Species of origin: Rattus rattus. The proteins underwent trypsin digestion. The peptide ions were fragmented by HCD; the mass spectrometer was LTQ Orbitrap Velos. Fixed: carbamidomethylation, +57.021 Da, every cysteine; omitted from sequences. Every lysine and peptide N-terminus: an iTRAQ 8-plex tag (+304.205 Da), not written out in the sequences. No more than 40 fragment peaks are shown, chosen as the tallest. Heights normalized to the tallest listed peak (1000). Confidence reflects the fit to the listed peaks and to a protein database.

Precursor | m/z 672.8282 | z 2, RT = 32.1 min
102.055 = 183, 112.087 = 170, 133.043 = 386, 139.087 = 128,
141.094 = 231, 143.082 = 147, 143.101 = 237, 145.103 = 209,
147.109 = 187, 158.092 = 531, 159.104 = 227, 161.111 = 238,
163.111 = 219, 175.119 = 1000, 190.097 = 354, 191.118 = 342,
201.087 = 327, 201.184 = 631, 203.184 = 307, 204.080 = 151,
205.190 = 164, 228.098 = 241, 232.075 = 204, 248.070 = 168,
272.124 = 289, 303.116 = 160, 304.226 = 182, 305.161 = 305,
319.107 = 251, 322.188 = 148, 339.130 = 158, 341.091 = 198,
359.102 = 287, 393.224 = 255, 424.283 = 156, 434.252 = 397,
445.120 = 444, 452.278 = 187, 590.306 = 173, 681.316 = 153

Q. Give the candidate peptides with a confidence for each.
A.
#1 ESCAAEAFR (0.99)

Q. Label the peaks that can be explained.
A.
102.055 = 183 immonium E, 112.087 = 170 immonium R-NH3, 133.043 = 386 immonium C(cam), 139.087 = 128 unassigned,
141.094 = 231 unassigned, 143.082 = 147 unassigned, 143.101 = 237 unassigned, 145.103 = 209 unassigned,
147.109 = 187 unassigned, 158.092 = 531 y1-NH3, 159.104 = 227 unassigned, 161.111 = 238 unassigned,
163.111 = 219 unassigned, 175.119 = 1000 y1, 190.097 = 354 unassigned, 191.118 = 342 unassigned,
201.087 = 327 unassigned, 201.184 = 631 unassigned, 203.184 = 307 unassigned, 204.080 = 151 unassigned,
205.190 = 164 unassigned, 228.098 = 241 unassigned, 232.075 = 204 unassigned, 248.070 = 168 unassigned,
272.124 = 289 int AAE, 303.116 = 160 int CAA, 304.226 = 182 unassigned, 305.161 = 305 y2-NH3,
319.107 = 251 int SCA, 322.188 = 148 y2, 339.130 = 158 unassigned, 341.091 = 198 unassigned,
359.102 = 287 unassigned, 393.224 = 255 y3, 424.283 = 156 unassigned, 434.252 = 397 b1,
445.120 = 444 unassigned, 452.278 = 187 unassigned, 590.306 = 173 unassigned, 681.316 = 153 b3

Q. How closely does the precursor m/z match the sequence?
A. m/z calculated: 672.8296. Resulting error: -2.1 ppm.

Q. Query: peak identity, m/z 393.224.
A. m/z 393.224 represents y3, namely the last 3 residues (AFR), charge 1+.